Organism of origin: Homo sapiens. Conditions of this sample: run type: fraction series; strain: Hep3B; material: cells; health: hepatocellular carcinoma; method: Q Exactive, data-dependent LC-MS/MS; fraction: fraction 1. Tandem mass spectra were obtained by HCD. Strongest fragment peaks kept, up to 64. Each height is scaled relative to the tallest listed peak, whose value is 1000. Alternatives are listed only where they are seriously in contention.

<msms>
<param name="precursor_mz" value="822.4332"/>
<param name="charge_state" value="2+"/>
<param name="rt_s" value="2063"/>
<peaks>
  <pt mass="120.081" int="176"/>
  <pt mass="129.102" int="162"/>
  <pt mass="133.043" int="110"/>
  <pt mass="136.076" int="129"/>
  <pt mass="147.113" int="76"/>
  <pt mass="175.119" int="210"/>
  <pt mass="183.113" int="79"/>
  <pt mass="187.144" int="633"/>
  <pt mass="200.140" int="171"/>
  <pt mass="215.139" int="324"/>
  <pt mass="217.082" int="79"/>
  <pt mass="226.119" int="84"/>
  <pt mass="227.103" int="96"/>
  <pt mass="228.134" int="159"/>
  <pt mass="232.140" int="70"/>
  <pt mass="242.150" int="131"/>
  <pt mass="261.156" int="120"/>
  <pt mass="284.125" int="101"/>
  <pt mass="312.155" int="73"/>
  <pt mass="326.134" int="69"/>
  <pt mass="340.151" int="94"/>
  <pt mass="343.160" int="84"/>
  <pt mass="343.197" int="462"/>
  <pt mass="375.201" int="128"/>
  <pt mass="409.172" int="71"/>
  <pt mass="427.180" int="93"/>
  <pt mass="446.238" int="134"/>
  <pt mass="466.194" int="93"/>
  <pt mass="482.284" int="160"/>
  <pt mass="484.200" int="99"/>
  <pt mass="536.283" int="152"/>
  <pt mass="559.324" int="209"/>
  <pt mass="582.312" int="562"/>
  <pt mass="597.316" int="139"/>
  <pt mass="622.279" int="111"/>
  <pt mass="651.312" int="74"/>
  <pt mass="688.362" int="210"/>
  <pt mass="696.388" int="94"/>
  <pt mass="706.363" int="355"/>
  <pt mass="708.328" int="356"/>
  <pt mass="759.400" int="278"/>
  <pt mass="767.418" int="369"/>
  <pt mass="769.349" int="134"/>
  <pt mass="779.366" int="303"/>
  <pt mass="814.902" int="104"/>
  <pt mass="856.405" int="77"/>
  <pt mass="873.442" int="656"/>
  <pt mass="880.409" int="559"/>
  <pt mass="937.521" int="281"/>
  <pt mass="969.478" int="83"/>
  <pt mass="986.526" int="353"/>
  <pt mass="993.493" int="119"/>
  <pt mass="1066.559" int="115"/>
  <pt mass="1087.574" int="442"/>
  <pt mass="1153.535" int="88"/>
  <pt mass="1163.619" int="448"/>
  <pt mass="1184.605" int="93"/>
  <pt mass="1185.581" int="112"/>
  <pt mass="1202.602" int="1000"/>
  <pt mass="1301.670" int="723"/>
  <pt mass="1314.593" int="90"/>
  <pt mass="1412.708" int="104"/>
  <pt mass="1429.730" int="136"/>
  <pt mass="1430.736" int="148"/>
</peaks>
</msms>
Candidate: TLQVDTLNAELAAER
Assignment confidence: 0.99
Mods: none
Molecular formula: C69H118N20O26
Error: -0.5 ppm
Bond coverage: 12 of 14
Protein match: Myosin-10 (MYH10, P35580)
Measured neutral mass: 1642.852 Da
Peak identities:
175.119	y1
187.144	a2
200.140	int QV-CO
215.139	b2
217.082	int DT
228.134	int QV
242.150	int LQ
343.160	int QVD
343.197	b3
375.201	y3
446.238	y4
559.324	y5
688.362	y6
706.363	y13-H2O^2+
759.400	y7
873.442	y8
986.526	y9
1087.574	y10
1185.581	y11-NH3
1202.602	y11
1301.670	y12
1412.708	y13-NH3
1429.730	y13
1430.736	y13 M+1
Apparently also in the isolation window: NKDTYFLSSEEC(+57.02)ITAGDFQNK/3 at m/z 823.04, with y1 147.113, y2 261.156, y4 536.283, b5 622.279, y5 651.312, y6 708.328, b6 769.349, y7 779.366, y10 1153.535, b11 1314.593